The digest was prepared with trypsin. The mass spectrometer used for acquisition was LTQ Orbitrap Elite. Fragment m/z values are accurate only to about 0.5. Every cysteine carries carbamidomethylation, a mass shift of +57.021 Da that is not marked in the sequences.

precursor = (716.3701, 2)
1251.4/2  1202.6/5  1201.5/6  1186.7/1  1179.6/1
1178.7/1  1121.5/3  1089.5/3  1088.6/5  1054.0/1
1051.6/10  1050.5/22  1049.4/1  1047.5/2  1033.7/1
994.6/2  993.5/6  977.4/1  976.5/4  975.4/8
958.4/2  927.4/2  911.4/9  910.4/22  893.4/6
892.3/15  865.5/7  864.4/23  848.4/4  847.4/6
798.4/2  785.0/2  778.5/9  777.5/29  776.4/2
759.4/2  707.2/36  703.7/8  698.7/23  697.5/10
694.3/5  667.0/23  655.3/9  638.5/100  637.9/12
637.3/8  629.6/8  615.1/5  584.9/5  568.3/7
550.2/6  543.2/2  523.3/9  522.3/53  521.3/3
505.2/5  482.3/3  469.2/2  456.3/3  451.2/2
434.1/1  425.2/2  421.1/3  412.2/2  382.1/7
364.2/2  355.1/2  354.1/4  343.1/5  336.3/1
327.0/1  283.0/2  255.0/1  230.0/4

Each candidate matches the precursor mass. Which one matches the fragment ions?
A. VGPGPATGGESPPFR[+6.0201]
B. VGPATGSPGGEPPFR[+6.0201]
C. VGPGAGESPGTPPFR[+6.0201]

C, VGPGAGESPGTPPFR[+6.0201].

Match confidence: almost certain
Identified fragments:
425.2: y3
522.3: y4
777.5: y7
864.4: y8
993.5: y9
1050.5: y10
1121.5: y11
638.5: y13(2+)
667.0: y14(2+)
382.1: b5
568.3: b7
655.3: b8
910.4: b11
759.4: y7-18
847.4: y8-17
975.4: y9-18
364.2: b5-18
421.1: b6-18
550.2: b7-18
637.3: b8-18
892.3: b11-18
354.1: a5
707.2: p-18(2+)
523.3: y4 isotope
778.5: y7 isotope
848.4: y8-17 isotope
865.5: y8 isotope
893.4: b11-18 isotope
911.4: b11 isotope
994.6: y9 isotope
1051.6: y10 isotope